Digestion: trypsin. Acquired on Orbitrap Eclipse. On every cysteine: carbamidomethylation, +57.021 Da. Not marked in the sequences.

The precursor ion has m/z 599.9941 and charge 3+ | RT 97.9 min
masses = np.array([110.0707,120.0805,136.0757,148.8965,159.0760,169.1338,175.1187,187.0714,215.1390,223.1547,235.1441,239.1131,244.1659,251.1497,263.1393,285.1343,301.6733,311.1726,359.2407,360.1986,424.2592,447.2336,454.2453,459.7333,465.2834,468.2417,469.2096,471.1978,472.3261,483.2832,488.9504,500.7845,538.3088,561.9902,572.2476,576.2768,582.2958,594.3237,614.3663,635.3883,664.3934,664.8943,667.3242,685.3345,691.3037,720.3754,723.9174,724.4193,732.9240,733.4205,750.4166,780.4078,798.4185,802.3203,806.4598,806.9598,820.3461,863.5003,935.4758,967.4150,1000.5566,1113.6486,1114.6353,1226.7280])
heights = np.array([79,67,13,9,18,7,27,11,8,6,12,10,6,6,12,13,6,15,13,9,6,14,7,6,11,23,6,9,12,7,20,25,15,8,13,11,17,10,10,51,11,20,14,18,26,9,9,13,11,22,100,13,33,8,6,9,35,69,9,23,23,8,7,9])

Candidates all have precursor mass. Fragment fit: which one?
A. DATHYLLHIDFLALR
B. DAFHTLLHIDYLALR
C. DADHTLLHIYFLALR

B, sequence DAFHTLLHIDYLALR. Matched fragment ions of the b and y series: 7 for A, 22 for B and 6 for C.

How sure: 99%
Identified fragments:
y1: 175.1187
y3: 359.2407
y4: 472.3261
y5: 635.3883
y6: 750.4166
y7: 863.5003
y8: 1000.5566
y8^2: 500.7845
y9: 1113.6486
y10: 1226.7280
y11^2: 664.3934
y12^2: 732.9240
y12^3: 488.9504
y13^2: 806.4598
b2: 187.0714
b4: 471.1978
b5: 572.2476
b6: 685.3345
b7: 798.4185
b8: 935.4758
b8^2: 468.2417
b10^2: 582.2958
b12^2: 720.3754
y12-H2O^2: 723.9174
b6-H2O: 667.3242
b7-H2O: 780.4078
a2: 159.0760
prec-NH3^3: 594.3237
internal TL: 215.1390
internal LH-CO: 223.1547
internal HT: 239.1131
internal LH: 251.1497
internal FH: 285.1343
internal HTLL: 465.2834
imm H: 110.0707
imm F: 120.0805
imm Y: 136.0757
y12-H2O^2 iso1: 724.4193
y13^2 iso1: 806.9598
Further peaks fit a co-eluting peptide: YVFPVNLFEDESGQR [z=3] - b2 263.1393, y3 360.1986, y4 447.2336, y5 576.2768, y6 691.3037, y7 820.3461, y8 967.4150